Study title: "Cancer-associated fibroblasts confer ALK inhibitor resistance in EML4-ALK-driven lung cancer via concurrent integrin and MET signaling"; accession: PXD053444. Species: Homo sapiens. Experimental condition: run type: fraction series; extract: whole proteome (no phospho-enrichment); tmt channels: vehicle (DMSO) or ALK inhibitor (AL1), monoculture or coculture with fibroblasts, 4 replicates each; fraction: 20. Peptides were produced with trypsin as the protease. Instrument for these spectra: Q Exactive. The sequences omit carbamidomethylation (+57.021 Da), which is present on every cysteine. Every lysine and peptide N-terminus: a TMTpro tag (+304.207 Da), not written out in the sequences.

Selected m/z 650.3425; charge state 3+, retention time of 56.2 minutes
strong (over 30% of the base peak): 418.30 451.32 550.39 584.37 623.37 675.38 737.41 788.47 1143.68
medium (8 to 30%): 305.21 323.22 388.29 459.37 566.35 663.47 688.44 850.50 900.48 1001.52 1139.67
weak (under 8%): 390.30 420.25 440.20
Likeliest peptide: LPCICTYNGDK [99%]
Mods: only the fixed ones; Elemental formula: C72[13C]14H139N17[15N]4O25S2; Error: +0.7 ppm; Cleavages seen: 9 of 10; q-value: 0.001; Source protein: Striatin-3 (STRN3, Q13033); Protein positions: 619-629; Precursor neutral mass: 1948.006 Da
Annotated peaks: 305.21 cleaved tag | 418.30 b1 | 451.32 y1 | 566.35 y2 | 623.37 y3 | 675.38 b3 | 737.41 y4 | 788.47 b4 | 900.48 y5 | 1001.52 y6